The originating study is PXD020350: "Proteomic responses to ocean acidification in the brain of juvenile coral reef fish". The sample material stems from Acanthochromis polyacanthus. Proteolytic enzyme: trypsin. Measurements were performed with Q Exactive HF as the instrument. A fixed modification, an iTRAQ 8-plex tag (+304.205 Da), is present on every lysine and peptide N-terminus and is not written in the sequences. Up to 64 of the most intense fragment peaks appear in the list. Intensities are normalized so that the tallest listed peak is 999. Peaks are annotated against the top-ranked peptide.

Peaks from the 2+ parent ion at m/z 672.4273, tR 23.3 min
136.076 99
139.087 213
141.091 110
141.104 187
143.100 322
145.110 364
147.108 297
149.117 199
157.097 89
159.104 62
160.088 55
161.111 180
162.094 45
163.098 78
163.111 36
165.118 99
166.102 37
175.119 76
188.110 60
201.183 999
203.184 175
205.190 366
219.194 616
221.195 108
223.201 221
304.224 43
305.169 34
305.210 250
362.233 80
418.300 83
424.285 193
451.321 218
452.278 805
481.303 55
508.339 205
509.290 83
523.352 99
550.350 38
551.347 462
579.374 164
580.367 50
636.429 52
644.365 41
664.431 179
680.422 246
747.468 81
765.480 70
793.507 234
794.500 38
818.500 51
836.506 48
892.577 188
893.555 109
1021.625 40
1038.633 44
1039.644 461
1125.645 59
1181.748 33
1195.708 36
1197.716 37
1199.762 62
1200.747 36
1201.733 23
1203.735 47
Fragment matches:
- y1, 451.321
- y2, 508.339
- y3, 579.374
- y4, 680.422
- y5, 793.507
- y6, 892.577
- b1, 452.278
- b2, 551.347
- b3, 664.431
- b4, 765.480
- b5, 836.506
- b4-H2O, 747.468
- b5-H2O, 818.500
- a1, 424.285
- a2, 523.352
- a3, 636.429
- tag ion, 305.210
Best match: FVLTAGK (99%)
Modifications: only the fixed ones; Elemental formula: C49[13C]14H106N14[15N]2O15; Theoretical neutral mass: 1342.8434 Da; Mass error: -2.5 ppm; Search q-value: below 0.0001; Observed mass: 1342.840 Da; Residues whose order the peaks leave open: none